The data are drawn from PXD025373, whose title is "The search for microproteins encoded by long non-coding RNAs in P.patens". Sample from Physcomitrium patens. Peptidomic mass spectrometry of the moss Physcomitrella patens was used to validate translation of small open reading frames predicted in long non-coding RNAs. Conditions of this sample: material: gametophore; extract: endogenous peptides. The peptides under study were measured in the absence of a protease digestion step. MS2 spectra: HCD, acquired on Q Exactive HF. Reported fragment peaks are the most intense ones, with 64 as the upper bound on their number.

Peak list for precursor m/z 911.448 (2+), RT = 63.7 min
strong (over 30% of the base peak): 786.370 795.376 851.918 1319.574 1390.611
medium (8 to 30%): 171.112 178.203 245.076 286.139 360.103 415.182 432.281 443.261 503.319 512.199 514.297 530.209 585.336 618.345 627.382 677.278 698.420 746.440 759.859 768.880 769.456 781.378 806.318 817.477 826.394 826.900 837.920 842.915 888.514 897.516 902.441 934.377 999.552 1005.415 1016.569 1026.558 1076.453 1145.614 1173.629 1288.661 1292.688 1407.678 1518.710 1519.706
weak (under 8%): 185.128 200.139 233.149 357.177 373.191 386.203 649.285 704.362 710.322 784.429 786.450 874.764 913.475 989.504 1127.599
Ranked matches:
1. GLDEDFEQAAKDAKALT: almost certain, 99%
Mods: none; Elemental formula: C78H124N20O30; Theoretical neutral mass: 1820.8792 Da; Share of listed intensity explained: 76%; Bond coverage: 15 of 16; Observed mass: 1820.881 Da
Annotation: b15^2 at 795.38; b16^2 at 851.92; b13 at 1390.61; b15-18^2 at 786.37; b12 at 1319.57; b3 at 286.14; y8 at 817.48; int(DED) at 360.10; y9 at 888.51; y11 at 1145.61; y7 at 746.44; b5 at 530.21; precursor-18^2 at 902.44; y10 at 1016.57; int(DE) at 245.08; b6 at 677.28; b7 at 806.32; b9 at 1005.42; b14^2 at 759.86; y5 at 503.32; b2 at 171.11; b10 at 1076.45; y12 at 1292.69; b8 at 934.38; y14^2 at 768.88; y15^2 isotope at 826.90; b4 at 415.18; y10-17 at 999.55; y4 at 432.28; b5-18 at 512.20; y6 at 618.35; b14 isotope at 1519.71; b16-18^2 at 842.92; b14 at 1518.71; int(KDAK) at 443.26; y15^2 at 826.39; int(AAKD) at 386.20; a6 at 649.29; y2 at 233.15; y13^2 at 704.36; int(AL) at 185.13; y11-18 at 1127.60; int(AK) at 200.14